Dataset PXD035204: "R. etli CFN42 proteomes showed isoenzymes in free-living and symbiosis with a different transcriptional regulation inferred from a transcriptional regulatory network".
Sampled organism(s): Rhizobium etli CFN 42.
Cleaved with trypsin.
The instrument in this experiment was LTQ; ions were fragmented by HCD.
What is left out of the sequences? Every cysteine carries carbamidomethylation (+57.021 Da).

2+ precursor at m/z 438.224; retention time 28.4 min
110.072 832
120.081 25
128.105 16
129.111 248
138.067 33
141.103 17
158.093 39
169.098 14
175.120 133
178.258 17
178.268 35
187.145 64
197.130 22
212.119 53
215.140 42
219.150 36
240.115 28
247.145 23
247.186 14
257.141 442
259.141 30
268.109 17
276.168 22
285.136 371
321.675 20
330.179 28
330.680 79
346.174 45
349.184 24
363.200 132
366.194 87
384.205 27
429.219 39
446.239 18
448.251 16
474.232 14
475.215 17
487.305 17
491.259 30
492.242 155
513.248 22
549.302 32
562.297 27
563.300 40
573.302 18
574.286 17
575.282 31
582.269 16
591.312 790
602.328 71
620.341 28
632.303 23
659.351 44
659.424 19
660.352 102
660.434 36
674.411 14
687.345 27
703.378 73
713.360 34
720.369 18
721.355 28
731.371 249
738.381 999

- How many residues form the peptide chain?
  Its length is 7 residues.

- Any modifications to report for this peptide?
  No modification to report.

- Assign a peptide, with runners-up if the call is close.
  HFVESTR
Probability: 0.99

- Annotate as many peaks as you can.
  immonium H (110.072) | immonium F (120.081) | y1-17 (158.093) | y1 (175.120) | FV-28 internal (219.150) | FV internal (247.145) | a2 (257.141) | y2-17 (259.141) | y2 (276.168) | b2 (285.136) | y3-17 (346.174) | y3 (363.200) | b3-18 (366.194) | b3 (384.205) | precursor-18^2 (429.219) | y4-18 (474.232) | y4-17 (475.215) | y4 (492.242) | b4 (513.248) | y5-18 (573.302) | y5-17 (574.286) | b5-18 (582.269) | y5 (591.312) | y6-18 (720.369) | y6-17 (721.355) | y6 (738.381)

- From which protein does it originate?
  Reductase protein (RHE_CH00295, Q2KDG9), residues 30 to 36.